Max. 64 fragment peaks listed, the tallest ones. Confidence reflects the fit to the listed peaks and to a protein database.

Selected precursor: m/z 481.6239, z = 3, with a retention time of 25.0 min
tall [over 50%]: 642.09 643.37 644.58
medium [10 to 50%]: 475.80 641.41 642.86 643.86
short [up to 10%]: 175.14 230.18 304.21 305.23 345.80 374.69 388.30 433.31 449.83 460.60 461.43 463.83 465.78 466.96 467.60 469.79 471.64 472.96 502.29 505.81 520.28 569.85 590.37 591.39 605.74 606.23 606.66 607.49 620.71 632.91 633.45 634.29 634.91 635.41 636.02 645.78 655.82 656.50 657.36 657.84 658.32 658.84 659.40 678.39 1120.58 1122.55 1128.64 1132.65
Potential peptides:
1. [+304.2071]-QSASGTK[+304.2071]R - high, 90%
Precursor error: +0.0 ppm; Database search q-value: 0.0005; Measured neutral mass: 1441.850 Da
Peak labels: b1 at 433.31 | prec-H2O+++ at 475.80 | y2-NH3 at 590.37 | b3 at 591.39 | y2 at 607.49 | b7++ at 634.91

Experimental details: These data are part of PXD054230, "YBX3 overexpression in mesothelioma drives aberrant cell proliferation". The specimen is from Homo sapiens. The study examines changes in RNA-binding proteins in malignant pleural mesothelioma using orthogonal organic phase separation (OOPS). Interfaces (RNA-bound proteins) and inputs (total proteome) of three patient-derived mesothelioma cell lines and healthy primary control cells grown under standard conditions were TMT-multiplexed and analysed, with each deposited result covering all cell lines. Sample conditions: material: cultured cells; mixed conditions: mesothelioma patient-derived cell lines 7T, 8T, 13T and healthy primary control cells. enzyme=trypsin. Recorded with CID fragmentation (instrument: Orbitrap Fusion Lumos). Fragments were measured at unit resolution, so match them within 0.5 m/z.